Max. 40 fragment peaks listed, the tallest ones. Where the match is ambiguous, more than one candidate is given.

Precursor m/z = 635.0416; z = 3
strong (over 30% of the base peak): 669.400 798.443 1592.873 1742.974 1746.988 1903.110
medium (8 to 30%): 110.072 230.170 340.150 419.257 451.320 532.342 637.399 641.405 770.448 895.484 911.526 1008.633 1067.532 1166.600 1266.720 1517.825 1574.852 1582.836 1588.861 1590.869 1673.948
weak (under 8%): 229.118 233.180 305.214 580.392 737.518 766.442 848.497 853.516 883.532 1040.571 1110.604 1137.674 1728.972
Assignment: [TMTpro]-K[TMTpro]VGDEEWK[TMTpro]
Reliability: fairly high
Could also be: n/a
Mods: a TMTpro tag on the N-terminus, a TMTpro tag on K1 and a TMTpro tag on K8; Elemental formula: C68[13C]21H142N14[15N]6O24; Calculated mass: 1902.1032 Da; Precursor error: -0.1 ppm; Intensity explained: 23%; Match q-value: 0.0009; Protein: Titin (TTN, A0A9F5I8Y1); Residues: 16448-16455; Species: Python bivittatus; Measured neutral mass: 1902.103 Da; Cleavage: one end was not made by the enzyme
Fragment annotation: [(305.214, "intact tag"), (451.320, "y1"), (637.399, "y2"), (737.518, "b1"), (766.442, "y3"), (895.484, "y4"), (1008.633, "b4"), (1067.532, "y6"), (1137.674, "b5"), (1166.600, "y7"), (1266.720, "b6"), (1903.110, "precursor")]

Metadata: This sample is of Python bivittatus origin. Conditions of this sample: material: heart ventricle tissue; mixed: pooled feeding timepoints (TMT multiplex). The digestion used trypsin. Mass spectrometer used: Q Exactive HF-X. Processing: isotope clusters collapsed and converted to charge 1; other peaks left as measured.